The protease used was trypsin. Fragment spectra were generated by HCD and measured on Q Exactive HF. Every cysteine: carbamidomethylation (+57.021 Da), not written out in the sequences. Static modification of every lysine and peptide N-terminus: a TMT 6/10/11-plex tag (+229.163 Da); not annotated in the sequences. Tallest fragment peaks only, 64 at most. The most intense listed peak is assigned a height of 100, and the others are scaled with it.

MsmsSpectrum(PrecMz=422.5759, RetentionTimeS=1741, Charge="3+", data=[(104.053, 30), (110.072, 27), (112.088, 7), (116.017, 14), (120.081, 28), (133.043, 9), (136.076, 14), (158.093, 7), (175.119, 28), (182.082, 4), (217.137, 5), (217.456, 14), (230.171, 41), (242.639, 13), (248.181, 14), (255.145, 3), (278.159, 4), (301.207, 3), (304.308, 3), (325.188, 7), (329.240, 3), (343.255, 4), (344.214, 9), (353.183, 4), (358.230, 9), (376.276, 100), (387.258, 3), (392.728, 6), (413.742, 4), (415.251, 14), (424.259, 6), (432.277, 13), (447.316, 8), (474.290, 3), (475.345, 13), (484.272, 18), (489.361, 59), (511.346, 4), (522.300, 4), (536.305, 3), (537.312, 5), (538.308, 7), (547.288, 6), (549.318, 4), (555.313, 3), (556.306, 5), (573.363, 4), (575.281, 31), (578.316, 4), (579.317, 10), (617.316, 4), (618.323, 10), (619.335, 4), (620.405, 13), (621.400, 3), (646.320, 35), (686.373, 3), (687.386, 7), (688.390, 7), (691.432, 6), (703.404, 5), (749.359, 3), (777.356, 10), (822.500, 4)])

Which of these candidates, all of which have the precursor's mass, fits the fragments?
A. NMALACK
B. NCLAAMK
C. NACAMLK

C, that is, NACAMLK. How many b and y ions match? 3 for A, 3 for B and 9 for C.

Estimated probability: 99%
Fragment annotation: y1 at 376.276, y2 at 489.361, y3 at 620.405, y4 at 691.432, b1 at 344.214, b2 at 415.251, b3 at 575.281, b4 at 646.320, b5 at 777.356, a2 at 387.258, a3 at 547.288, a4 at 618.323, immonium M at 104.053, immonium C(cam) at 133.043, intact tag at 230.171